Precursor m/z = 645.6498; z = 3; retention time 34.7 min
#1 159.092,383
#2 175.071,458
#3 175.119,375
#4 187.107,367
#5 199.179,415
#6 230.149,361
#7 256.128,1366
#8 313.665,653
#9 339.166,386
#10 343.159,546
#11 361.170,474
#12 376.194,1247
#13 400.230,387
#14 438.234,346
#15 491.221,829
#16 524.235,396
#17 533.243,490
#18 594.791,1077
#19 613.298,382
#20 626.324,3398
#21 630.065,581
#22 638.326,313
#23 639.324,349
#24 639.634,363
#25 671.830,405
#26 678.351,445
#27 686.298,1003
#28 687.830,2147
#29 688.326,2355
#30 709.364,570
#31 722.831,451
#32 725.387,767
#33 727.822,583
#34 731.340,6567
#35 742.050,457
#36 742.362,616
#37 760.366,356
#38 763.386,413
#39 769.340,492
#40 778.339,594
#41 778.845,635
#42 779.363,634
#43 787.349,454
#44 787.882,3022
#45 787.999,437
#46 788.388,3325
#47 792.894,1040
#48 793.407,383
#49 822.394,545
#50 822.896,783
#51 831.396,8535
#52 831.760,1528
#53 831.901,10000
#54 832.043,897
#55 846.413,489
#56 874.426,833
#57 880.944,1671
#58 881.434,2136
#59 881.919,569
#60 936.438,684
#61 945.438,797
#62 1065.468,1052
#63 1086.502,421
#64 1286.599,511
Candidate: SSVSLSWSRPK(gg)DDGGSR
ID confidence: confident
PTMs: a diglycine remnant of ubiquitin on K11
Theoretical neutral mass: 1933.9242 Da
Intensity explained: 64%
Bond coverage: 10 of 16
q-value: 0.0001
Taxon: Mus musculus
Measured neutral mass: 1933.928 Da
Ion assignments:
#1 159.092,383 (immonium W)
#2 175.071,458 (b2)
#3 175.119,375 (y1)
#4 187.107,367 (internal SV)
#5 199.179,415 (?)
#6 230.149,361 (?)
#7 256.128,1366 (b3-H2O)
#8 313.665,653 (?)
#9 339.166,386 (?)
#10 343.159,546 (b4-H2O)
#11 361.170,474 (b4)
#12 376.194,1247 (y4)
#13 400.230,387 (?)
#14 438.234,346 (?)
#15 491.221,829 (y5)
#16 524.235,396 (?)
#17 533.243,490 (?)
#18 594.791,1077 (y10++)
#19 613.298,382 (?)
#20 626.324,3398 (?)
#21 630.065,581 (?)
#22 638.326,313 (?)
#23 639.324,349 (?)
#24 639.634,363 (precursor-H2O+++)
#25 671.830,405 (?)
#26 678.351,445 (?)
#27 686.298,1003 (?)
#28 687.830,2147 (y11++)
#29 688.326,2355 (y11++ iso1)
#30 709.364,570 (?)
#31 722.831,451 (y12-NH3++)
#32 725.387,767 (?)
#33 727.822,583 (?)
#34 731.340,6567 (y12++)
#35 742.050,457 (?)
#36 742.362,616 (?)
#37 760.366,356 (?)
#38 763.386,413 (?)
#39 769.340,492 (?)
#40 778.339,594 (?)
#41 778.845,635 (?)
#42 779.363,634 (y13-NH3++)
#43 787.349,454 (?)
#44 787.882,3022 (y13++)
#45 787.999,437 (?)
#46 788.388,3325 (y13++ iso1)
#47 792.894,1040 (?)
#48 793.407,383 (?)
#49 822.394,545 (y14-H2O++)
#50 822.896,783 (y14-NH3++)
#51 831.396,8535 (y14++)
#52 831.760,1528 (?)
#53 831.901,10000 (y14++ iso1)
#54 832.043,897 (?)
#55 846.413,489 (?)
#56 874.426,833 (?)
#57 880.944,1671 (y15++)
#58 881.434,2136 (?)
#59 881.919,569 (?)
#60 936.438,684 (?)
#61 945.438,797 (y8)
#62 1065.468,1052 (?)
#63 1086.502,421 (?)
#64 1286.599,511 (?)

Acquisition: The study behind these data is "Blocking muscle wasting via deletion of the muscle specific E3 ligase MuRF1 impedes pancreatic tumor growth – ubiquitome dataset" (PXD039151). Biological source: Mus musculus. Conditions of this sample: material: tibialis anterior muscle (pooled); extract: diGly (K-ε-GG) ubiquitin remnant peptide enrichment. Enzyme: trypsin. The peptide ions were fragmented by HCD; the mass spectrometer was Orbitrap Fusion Lumos.